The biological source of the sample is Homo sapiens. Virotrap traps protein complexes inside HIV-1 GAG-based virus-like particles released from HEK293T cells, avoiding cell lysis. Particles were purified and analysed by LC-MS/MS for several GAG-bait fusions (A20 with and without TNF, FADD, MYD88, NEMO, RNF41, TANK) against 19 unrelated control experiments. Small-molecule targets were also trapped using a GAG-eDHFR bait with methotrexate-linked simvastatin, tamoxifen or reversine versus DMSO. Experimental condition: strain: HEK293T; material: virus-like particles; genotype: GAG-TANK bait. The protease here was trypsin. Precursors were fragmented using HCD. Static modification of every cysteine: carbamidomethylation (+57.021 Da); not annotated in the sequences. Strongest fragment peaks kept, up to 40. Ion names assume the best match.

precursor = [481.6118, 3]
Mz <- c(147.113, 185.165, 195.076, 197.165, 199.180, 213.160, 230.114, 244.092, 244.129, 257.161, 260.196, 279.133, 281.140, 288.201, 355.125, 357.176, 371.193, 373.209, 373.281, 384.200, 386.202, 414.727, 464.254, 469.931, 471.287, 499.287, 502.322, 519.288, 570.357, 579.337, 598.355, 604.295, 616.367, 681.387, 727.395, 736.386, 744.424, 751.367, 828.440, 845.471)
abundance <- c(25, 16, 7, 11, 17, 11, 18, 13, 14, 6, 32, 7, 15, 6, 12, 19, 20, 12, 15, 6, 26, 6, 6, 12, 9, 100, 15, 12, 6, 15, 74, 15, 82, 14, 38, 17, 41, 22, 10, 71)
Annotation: 147.113: y1+, 185.165: int. LV-CO, 213.160: int. LV, 230.114: int. TQ, 244.092: int. NE, 257.161: b2+, 260.196: y2+, 357.176: int. NEL, 371.193: int. QEL, 373.281: y3+, 386.202: b3+, 414.727: y7-NH3++, 499.287: b4+, 502.322: y4+, 570.357: a5+, 598.355: b5+, 616.367: y5+, 681.387: b6-H2O+, 727.395: y6-NH3+, 744.424: y6+, 828.440: y7-NH3+, 845.471: y7+
Candidate: KQELVTQNELLK - 99%
Calculated monoisotopic mass: 1441.8140 Da | Precursor mass error: -0.3 ppm | Bond coverage: 10 of 11 | From protein: TNFAIP3-interacting protein 1 (TNIP1, Q15025) | Protein's organism: Homo sapiens | Order not fixed by the main ion series: K1-Q2